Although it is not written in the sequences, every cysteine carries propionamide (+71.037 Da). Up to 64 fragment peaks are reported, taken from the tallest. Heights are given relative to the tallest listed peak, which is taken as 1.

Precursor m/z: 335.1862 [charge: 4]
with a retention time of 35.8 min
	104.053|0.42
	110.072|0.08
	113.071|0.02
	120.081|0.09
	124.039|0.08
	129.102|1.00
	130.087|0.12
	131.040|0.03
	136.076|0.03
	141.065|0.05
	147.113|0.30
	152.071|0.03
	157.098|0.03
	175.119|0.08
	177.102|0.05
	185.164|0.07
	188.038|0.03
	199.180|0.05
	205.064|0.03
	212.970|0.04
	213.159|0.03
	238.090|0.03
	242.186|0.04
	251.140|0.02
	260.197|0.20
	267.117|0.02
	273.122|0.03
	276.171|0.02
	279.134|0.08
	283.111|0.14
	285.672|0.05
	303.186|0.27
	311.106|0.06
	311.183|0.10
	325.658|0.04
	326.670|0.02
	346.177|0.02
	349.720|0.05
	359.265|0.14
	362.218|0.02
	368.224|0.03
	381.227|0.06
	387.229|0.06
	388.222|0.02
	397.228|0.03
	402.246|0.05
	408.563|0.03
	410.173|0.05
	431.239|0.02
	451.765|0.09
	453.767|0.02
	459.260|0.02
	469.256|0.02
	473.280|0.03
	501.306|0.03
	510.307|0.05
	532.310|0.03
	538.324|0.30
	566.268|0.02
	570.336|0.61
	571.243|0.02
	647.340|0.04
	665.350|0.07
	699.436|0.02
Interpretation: NGM[+15.9949]ILKPHFHK [probable]
Modified residues: oxidation on M3
Formula: C61H96N18O14S
Error: +6.2 ppm
Backbone bonds with an ion: 7 of 10
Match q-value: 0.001
Measured neutral mass: 1336.716 Da
Residues whose order the peaks leave open: G2-M3, P7-H8, F9-H10
Identified fragments: Imm-M at 104.053; Imm-H at 110.072; Imm-F at 120.081; y1-H2O at 129.102; y1-NH3 at 130.087; y1 at 147.113; y6^2+ at 397.228; y10^3+ at 408.563; y3 at 431.239; y7^2+ at 453.767; y8^2+ at 510.307; y5 at 665.350

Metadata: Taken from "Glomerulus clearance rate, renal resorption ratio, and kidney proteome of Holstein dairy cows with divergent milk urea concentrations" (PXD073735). In terms of species, the sample is from Bos taurus. Experimental condition: strain: German Holstein; material: kidney cortex and medulla; medium: total mixed ration, 15% crude protein. Proteins were subjected to digestion with trypsin. Mass spectrometer used: Q Exactive HF.